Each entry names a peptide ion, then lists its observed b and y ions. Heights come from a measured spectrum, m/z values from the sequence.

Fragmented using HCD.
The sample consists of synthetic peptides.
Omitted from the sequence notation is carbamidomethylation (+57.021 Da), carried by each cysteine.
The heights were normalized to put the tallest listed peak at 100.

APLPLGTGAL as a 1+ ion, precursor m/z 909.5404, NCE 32
169.097	10	b2
260.160	2	y3
282.181	13	b3
361.208	2	y4
379.234	11	b4
418.230	8	y5
492.318	10	b5
531.314	4	y6
549.340	6	b6
628.366	100	y7
650.387	4	b7
707.409	3	b8
741.451	7	y8
778.446	6	b9
838.503	4	y9

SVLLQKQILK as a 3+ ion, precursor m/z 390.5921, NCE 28
147.113	33	y1
187.108	38	b2
260.197	18	y2
300.192	7	b3
373.281	7	y3
379.250	11	y6^2
435.792	56	y7^2
492.334	100	y8^2
501.340	16	y4
541.868	7	y9^2
629.434	38	y5
757.493	62	y6
797.488	2	b7
870.577	18	y7

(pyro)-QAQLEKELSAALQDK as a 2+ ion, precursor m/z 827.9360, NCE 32
147.113	40	y1
183.076	3	b2
262.140	71	y2
311.135	100	b3
390.198	21	y3
424.219	33	b4
503.282	17	y4
505.761	2	b9^2
551.809	8	y10^2
553.262	13	b5
574.320	15	y5
616.330	4	y11^2
645.357	11	y6
672.872	5	y12^2
732.389	20	y7
810.399	19	b7
845.473	20	y8
923.483	8	b8
974.515	23	y9
1010.515	3	b9
1081.552	3	b10
1102.610	22	y10
1152.589	5	b11
1231.653	10	y11
1265.674	3	b12
1344.737	3	y12

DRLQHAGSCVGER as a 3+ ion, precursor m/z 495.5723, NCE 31
175.119	13	y1
272.135	3	b2
304.162	1	y2
310.645	3	y5^2
325.672	100	b5^2
354.161	2	y6^2
361.183	54	y3
385.219	4	b3
389.701	19	b7^2
418.190	5	y8^2
433.217	9	b8^2
460.251	19	y4
486.719	13	y9^2
513.278	66	b4
562.767	2	b10^2
591.278	3	b11^2
607.291	3	y11^2
620.282	17	y5
650.337	29	b5
655.799	4	b12^2
707.314	19	y6
721.374	2	b6
764.336	81	y7
835.373	36	y8

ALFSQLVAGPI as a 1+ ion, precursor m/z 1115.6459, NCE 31
185.128	13	b2
229.155	30	y2
286.176	14	y3
332.197	26	b3
357.213	9	y4
419.229	15	b4
456.282	9	y5
547.287	65	b5
569.366	9	y6
660.372	100	b6
759.440	33	b7
830.477	12	b8
887.499	10	b9

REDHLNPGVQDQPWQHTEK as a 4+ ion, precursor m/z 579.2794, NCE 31
147.113	13	y1
269.622	24	b4^2
276.155	5	y2
286.151	2	b2
326.164	19	b5^2
377.203	15	y3
382.860	1	b10^3
383.186	96	b6^2
401.178	27	b3
431.712	10	b7^2
460.223	100	b8^2
463.230	43	y7^2
509.757	65	b9^2
514.262	37	y4
517.251	13	y13^3
527.259	2	y8^2
538.237	75	b4
573.786	26	b10^2
631.300	37	b11^2
642.321	20	y5
648.802	4	y10^2
651.321	27	b5
695.329	21	b12^2
698.336	2	y11^2
726.847	4	y12^2
765.364	80	b6
775.373	39	y13^2
828.400	24	y6
832.395	5	y14^2
919.438	5	b8
925.453	85	y7
1018.506	15	b9
1053.511	1	y8
1168.538	7	y9

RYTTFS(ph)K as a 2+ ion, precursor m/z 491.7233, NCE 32
147.113	22	y1
320.172	10	b2
421.219	34	b3
522.267	100	b4
669.336	62	b5

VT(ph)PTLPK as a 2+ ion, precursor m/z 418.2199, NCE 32
147.113	13	y1
244.166	100	y2
278.179	13	y5^2
281.090	14	b2
357.250	19	y3
458.297	19	y4
555.350	45	y5

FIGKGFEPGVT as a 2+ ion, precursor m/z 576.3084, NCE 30
120.066	41	y1
219.134	13	y2
261.160	25	b2
276.155	2	y3
318.181	2	b3
373.208	47	y4
390.208	3	b7^2
438.734	5	b8^2
446.276	3	b4
467.245	16	b9^2
502.251	4	y5
502.774	16	y10^2
516.779	5	b10^2
649.319	10	y6
650.366	8	b6
779.409	43	b7
891.457	38	y9
933.483	100	b9
1004.541	6	y10
1032.551	18	b10

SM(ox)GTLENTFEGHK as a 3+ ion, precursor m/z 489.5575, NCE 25
147.113	4	y1
235.075	22	b2
284.172	2	y2
292.096	3	b3
309.156	4	y5^2
341.193	9	y3
359.680	6	y6^2
393.144	4	b4
416.701	7	y7^2
470.236	19	y4
481.222	6	y8^2
506.228	7	b5
537.764	14	y9^2
588.288	8	y10^2
616.799	100	y11^2
617.304	82	y5
635.271	5	b6
690.317	6	y12^2
718.352	12	y6
749.313	4	b7
832.395	13	y7
850.361	2	b8
961.437	7	y8
1074.521	2	y9